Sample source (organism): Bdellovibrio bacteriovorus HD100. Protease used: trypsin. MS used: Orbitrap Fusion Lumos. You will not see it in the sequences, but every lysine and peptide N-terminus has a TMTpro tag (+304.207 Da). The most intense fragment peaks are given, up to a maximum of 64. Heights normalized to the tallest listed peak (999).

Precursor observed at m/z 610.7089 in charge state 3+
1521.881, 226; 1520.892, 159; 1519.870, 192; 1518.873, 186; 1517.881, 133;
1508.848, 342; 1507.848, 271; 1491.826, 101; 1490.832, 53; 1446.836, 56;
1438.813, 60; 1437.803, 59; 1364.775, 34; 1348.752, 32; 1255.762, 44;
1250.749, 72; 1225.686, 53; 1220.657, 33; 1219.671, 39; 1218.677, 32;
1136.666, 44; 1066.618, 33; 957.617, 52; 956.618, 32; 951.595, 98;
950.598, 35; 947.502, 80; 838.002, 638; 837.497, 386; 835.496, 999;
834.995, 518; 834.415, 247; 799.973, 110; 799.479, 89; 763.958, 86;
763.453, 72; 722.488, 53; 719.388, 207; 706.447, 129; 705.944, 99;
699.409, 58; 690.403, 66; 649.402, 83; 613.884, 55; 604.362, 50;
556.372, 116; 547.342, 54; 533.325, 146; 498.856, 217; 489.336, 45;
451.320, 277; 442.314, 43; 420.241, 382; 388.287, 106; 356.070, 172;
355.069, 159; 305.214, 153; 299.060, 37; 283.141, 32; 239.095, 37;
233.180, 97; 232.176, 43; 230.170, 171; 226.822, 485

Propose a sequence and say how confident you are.
DIADDIKK - high, 99%

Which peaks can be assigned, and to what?
cleaved tag (305.214), b1 (420.241), y2 2+ (442.314), y1 (451.320), y3 2+ (498.856), b2 (533.325), y4 2+ (556.372), b3 (604.362), y5 2+ (613.884), y6 2+ (649.402), b7 2+ (690.403), y7 2+ (705.944), y7 2+ isotope (706.447), b4 (719.388), b5 (834.415), b6 (947.502)